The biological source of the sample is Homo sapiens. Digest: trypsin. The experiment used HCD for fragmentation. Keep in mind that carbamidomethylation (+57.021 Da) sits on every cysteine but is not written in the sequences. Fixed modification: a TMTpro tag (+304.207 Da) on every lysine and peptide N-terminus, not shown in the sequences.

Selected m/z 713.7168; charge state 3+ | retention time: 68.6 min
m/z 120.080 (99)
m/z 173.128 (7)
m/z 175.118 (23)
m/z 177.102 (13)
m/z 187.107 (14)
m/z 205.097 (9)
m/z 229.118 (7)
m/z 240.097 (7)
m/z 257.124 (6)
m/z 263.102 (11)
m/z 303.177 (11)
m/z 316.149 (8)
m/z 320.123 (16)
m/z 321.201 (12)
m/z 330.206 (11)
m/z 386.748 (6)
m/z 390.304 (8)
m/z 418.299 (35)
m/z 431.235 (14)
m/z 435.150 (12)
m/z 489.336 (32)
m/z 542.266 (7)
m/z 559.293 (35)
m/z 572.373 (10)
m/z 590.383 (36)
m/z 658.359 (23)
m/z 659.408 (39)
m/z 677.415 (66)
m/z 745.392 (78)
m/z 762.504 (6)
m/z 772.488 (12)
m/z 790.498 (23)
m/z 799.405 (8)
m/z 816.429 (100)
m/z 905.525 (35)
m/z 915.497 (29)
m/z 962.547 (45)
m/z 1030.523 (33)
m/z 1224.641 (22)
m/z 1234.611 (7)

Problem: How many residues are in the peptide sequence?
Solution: Length: 17 residues.

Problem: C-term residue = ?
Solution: Arginine [R].

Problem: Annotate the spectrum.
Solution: 175.118 (y1+ +R) | 303.177 (y2+ +Q) | 431.235 (y3+ +Q) | 559.293 (y4+ +Q) | 658.359 (y5+ +V) | 745.392 (y6+ +S) | 816.429 (y7+ +A) | 915.497 (y8+ +V) | 1030.523 (y9+ +D) | 1234.611 (y11+ +GF) | 418.299 (b1+ +I) | 489.336 (b2+ +A) | 590.383 (b3+ +T) | 677.415 (b4+ +S) | 790.498 (b5+ +L) | 905.525 (b6+ +D) | 962.547 (b7+ +G) | 1224.641 (b9+ +FD) | 542.266 (y4-NH3+) | 799.405 (y7-NH3+) | 572.373 (b3-H2O+) | 659.408 (b4-H2O+) | 772.488 (b5-H2O+) | 390.304 (a1+) | 762.504 (a5+) | 177.102 (internal GF-CO) | 187.107 (internal SV) | 205.097 (internal GF) | 229.118 (internal LD) | 257.124 (internal QQ) | 263.102 (internal FD) | 316.149 (internal SLD) | 320.123 (internal DGF) | 435.150 (internal DGFD) | 120.080 (imm F)

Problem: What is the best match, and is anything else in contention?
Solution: IATSLDGFDVASVQQQR
Confidence: confident, 99%
Alternative assignments: -

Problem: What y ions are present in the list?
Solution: y1, y2, y3, y4, y5, y6, y7, y8, y9 and y11.

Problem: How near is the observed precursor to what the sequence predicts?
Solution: Calculated m/z: 713.7170; error: -0.3 ppm.